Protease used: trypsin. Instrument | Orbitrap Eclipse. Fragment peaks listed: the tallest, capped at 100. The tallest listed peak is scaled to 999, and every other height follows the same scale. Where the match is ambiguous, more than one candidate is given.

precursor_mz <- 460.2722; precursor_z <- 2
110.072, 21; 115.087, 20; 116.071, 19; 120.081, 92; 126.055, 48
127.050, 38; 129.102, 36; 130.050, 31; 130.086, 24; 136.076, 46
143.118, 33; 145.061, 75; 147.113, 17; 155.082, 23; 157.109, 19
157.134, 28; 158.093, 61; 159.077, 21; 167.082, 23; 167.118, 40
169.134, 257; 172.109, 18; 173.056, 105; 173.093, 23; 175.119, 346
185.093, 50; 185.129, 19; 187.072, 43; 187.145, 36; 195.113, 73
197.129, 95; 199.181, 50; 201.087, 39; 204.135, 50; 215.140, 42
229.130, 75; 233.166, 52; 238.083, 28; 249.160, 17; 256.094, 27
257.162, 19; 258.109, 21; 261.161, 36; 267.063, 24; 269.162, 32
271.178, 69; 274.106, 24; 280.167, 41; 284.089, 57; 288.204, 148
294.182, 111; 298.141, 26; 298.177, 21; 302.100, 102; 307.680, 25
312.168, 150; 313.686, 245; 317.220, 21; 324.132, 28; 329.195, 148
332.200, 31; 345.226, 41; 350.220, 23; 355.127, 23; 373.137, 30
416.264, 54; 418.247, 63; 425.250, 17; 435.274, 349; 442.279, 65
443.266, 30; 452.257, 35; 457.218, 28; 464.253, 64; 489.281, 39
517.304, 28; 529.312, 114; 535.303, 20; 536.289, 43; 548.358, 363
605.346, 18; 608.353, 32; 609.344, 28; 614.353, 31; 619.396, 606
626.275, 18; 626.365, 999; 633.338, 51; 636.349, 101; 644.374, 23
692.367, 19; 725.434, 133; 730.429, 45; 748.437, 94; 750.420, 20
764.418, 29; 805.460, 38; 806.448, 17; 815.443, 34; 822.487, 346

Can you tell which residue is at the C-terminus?
That is arginine (R).

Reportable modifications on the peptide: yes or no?
Modifications to report: none.

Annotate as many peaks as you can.
y1-H2O+ = 157.11, y1-NH3+ = 158.09, a2+ = 167.12, y1+ = 175.12, b2+ = 195.11, int. PSI-H2O = 280.17, b3+ = 294.18, int. PSI = 298.18, y3-NH3+ = 312.17, y6++ = 313.69, y3+ = 329.20, y4-NH3+ = 425.25, y4+ = 442.28, y5+ = 529.31, y6-H2O+ = 608.35, y6-NH3+ = 609.34, y6+ = 626.37, y7+ = 725.43, y8-NH3+ = 805.46, y8+ = 822.49

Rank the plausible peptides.
PPVPSIPGR, secure